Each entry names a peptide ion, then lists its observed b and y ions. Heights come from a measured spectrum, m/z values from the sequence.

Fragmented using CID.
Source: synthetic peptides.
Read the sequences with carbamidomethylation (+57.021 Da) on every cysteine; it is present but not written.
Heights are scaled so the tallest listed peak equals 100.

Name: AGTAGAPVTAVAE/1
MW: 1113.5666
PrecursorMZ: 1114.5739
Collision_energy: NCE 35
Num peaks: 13
429.209 3 b6
490.251 3 y5
589.319 2 y6
625.330 18 b8
686.372 94 y7
726.378 13 b9
757.409 8 y8
797.415 39 b10
814.430 15 y9
885.468 8 y10
896.484 100 b11
967.521 56 b12
986.515 10 y11

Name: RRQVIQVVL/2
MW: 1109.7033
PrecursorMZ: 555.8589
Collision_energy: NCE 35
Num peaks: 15
231.170 5 y2
270.672 2 b4(2+)
313.210 8 b2
327.214 5 b5(2+)
391.243 40 b6(2+)
441.268 58 b3
458.297 4 y4
477.808 2 y8(2+)
490.312 100 b8(2+)
540.336 3 b4
653.421 3 b5
781.479 5 b6
880.548 4 b7
954.609 2 y8
979.616 3 b8

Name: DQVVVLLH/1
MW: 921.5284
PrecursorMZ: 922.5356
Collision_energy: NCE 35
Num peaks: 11
269.161 2 y2
343.161 11 b3
382.245 16 y3
442.230 18 b4
481.313 13 y4
541.298 35 b5
580.382 7 y5
654.382 100 b6
679.450 4 y6
767.466 74 b7
807.509 13 y7

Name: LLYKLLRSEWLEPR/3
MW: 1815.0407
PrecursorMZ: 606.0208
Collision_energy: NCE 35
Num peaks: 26
175.119 2 y1
227.175 7 b2
272.172 54 y2
390.239 3 b3
401.214 3 y3
450.805 6 b7(2+)
514.298 8 y4
518.334 3 b4
536.780 5 y8(2+)
558.842 11 b9(2+)
593.322 12 y9(2+)
631.418 5 b5
649.864 48 y10(2+)
651.882 7 b10(2+)
700.378 15 y5
708.424 7 b11(2+)
713.912 30 y11(2+)
744.502 3 b6
772.945 49 b12(2+)
795.444 100 y12(2+)
821.472 1 b13(2+)
829.420 1 y6
851.986 14 y13(2+)
900.603 2 b7
916.452 5 y7
1116.678 2 b9

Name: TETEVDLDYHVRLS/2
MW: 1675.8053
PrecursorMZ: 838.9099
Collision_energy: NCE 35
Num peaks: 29
332.145 3 b3
375.235 24 y3
445.230 5 y7(2+)
461.188 8 b4
474.303 21 y4
501.772 2 y8(2+)
559.285 3 y9(2+)
560.256 8 b5
602.262 1 b10(2+)
608.820 9 y10(2+)
611.362 38 y5
651.796 2 b11(2+)
673.341 11 y11(2+)
675.283 9 b6
723.865 64 y12(2+)
729.847 100 b12(2+)
774.426 55 y6
786.389 76 b13(2+)
788.367 9 b7
889.453 42 y7
903.394 9 b8
1002.537 38 y8
1066.458 7 b9
1117.564 68 y9
1203.516 21 b10
1216.632 27 y10
1302.585 30 b11
1345.675 7 y11
1446.722 8 y12

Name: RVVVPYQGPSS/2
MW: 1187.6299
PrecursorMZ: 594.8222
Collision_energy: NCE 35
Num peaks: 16
290.135 5 y3
347.156 11 y4
355.245 16 b3
450.259 2 b8(2+)
454.314 100 b4
475.215 9 y5
498.785 3 b9(2+)
542.301 25 b10(2+)
551.366 4 b5
638.278 1 y6
714.430 9 b6
735.331 84 y7
834.399 7 y8
842.488 21 b7
899.510 10 b8
996.562 1 b9

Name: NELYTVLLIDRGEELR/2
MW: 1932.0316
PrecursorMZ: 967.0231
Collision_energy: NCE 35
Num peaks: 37
288.203 14 y2
357.177 10 b3
417.246 11 y3
494.265 1 y8(2+)
520.240 3 b4
546.288 2 y4
550.807 2 y9(2+)
603.310 45 y5
607.349 2 y10(2+)
621.288 3 b5
656.883 3 y11(2+)
665.872 2 b11(2+)
694.383 2 b12(2+)
707.407 5 y12(2+)
720.356 7 b6
758.904 3 b13(2+)
759.411 100 y6
788.938 10 y13(2+)
823.425 1 b14(2+)
833.440 11 b7
845.480 66 y14(2+)
874.438 7 y7
879.967 2 b15(2+)
910.002 8 y15(2+)
946.524 23 b8
987.522 2 y8
1059.609 10 b9
1100.606 5 y9
1174.635 5 b10
1213.690 3 y10
1312.758 2 y11
1330.737 9 b11
1387.758 3 b12
1413.806 2 y12
1516.801 30 b13
1645.843 50 b14
1758.927 17 b15

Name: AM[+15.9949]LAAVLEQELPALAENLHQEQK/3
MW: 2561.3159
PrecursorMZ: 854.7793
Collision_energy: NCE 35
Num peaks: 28
332.164 6 b3
403.201 6 b4
404.214 2 y3
474.238 8 b5
532.273 2 y4
573.307 13 b6
669.331 2 y5
686.391 9 b7
689.360 14 y12(2+)
745.902 11 y13(2+)
782.416 5 y6
810.423 14 y14(2+)
815.433 5 b8
874.452 15 y15(2+)
896.458 2 y7
938.974 53 y16(2+)
943.492 2 b9
995.516 100 y17(2+)
1025.501 2 y8
1045.050 68 y18(2+)
1072.534 5 b10
1080.568 72 y19(2+)
1096.538 3 y9
1116.087 49 y20(2+)
1172.629 49 y21(2+)
1185.618 3 b11
1209.622 1 y10
1377.712 7 y12

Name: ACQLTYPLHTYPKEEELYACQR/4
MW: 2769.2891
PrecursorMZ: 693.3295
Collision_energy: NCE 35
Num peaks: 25
232.075 8 b2
360.134 5 b3
463.208 3 y3
473.218 6 b4
534.245 6 y4
574.265 3 b5
608.618 3 y14(3+)
674.821 1 b11(2+)
678.663 8 y16(3+)
697.309 4 y5
711.838 3 y11(2+)
733.018 27 y17(3+)
737.329 3 b6
746.358 4 b18(3+)
766.700 47 y18(3+)
793.369 1 y12(2+)
804.395 62 y19(3+)
810.393 3 y6
843.893 4 y13(2+)
847.081 100 y20(3+)
912.423 3 y14(2+)
939.435 1 y7
1017.491 6 y16(2+)
1037.501 4 b17(2+)
1149.547 4 y18(2+)